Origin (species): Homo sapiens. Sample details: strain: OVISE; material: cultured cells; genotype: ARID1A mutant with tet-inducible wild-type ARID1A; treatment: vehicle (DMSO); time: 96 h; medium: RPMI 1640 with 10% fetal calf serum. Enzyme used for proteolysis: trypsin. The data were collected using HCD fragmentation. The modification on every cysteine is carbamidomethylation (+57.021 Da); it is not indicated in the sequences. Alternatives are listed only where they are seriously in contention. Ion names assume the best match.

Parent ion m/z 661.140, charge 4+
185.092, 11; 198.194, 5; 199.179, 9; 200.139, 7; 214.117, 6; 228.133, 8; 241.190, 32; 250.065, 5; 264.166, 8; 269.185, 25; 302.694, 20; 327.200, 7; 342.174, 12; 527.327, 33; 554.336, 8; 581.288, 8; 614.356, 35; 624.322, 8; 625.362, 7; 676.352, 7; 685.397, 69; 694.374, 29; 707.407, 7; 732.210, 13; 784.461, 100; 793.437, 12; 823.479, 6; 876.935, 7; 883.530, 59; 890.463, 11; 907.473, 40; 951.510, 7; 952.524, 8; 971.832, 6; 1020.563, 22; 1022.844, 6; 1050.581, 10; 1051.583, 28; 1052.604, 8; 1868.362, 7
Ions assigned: 527.33 [y5] | 264.17 [y5++] | 614.36 [y6] | 685.40 [y7] | 784.46 [y8] | 883.53 [y9] | 185.09 [b2] | 581.29 [b6] | 694.37 [b7] | 793.44 [b8] | 907.47 [b9] | 1020.56 [b10] | 676.35 [b7-H2O] | 890.46 [b9-NH3] | 200.14 [int(NI-CO)] | 214.12 [int(VN)] | 228.13 [int(NI)] | 327.20 [int(LVN)] | 342.17 [int(LNN)]
Call: SPPAEVLVNIIAVLNNLVVASPIAAR via the M+1 peak
Match confidence: tentative, 45%
Runners-up: SPPAEVLVNIIAVLN(deam)NLVVASPIAAR [speculative, 30%]; SPPAEVLVNIIAVLNN(deam)LVVASPIAAR [speculative, 15%]
From protein: Plakophilin-3 (PKP3, Q9Y446); Protein's organism: Homo sapiens; Neutral mass: 2640.531 Da (M+1 peak)